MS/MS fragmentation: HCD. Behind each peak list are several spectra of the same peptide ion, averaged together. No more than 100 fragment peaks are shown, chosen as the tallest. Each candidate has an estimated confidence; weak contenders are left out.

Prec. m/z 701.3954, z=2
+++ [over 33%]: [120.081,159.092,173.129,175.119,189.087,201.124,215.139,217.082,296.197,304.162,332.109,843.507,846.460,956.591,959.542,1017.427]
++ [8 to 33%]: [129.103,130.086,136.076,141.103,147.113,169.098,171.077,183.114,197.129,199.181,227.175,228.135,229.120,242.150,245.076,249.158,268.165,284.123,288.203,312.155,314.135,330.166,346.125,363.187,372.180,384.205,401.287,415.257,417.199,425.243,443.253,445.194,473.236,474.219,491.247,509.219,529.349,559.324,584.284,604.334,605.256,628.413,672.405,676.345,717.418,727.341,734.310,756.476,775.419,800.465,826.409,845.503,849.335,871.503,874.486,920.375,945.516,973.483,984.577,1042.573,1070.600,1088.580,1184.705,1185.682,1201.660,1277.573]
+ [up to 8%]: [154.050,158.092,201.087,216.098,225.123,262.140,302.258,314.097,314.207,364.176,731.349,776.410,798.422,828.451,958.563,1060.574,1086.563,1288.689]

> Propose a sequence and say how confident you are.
{"LSLEIEILQTN[+0.9840]K": "firm"}

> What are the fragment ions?
129.103	y1-H2O
130.086	y1-NH3
147.113	y1
173.129	a2
183.114	b2-H2O
201.124	b2
262.140	y2
296.197	b3-H2O
312.155	internal SLE-H2O
314.207	b3
330.166	internal SLE
363.187	y3
372.180	internal EIE
415.257	a4
425.243	b4-H2O
443.253	b4
473.236	y4-H2O
474.219	y4-NH3
491.247	y4
604.334	y5
717.418	y6
828.451	y7-H2O
846.460	y7
959.542	y8
1088.580	y9
1201.660	y10
1288.689	y11

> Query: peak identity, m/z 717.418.
mz=717.418; ion=y6; description=the last 6 residues (ILQTNK), charge 1+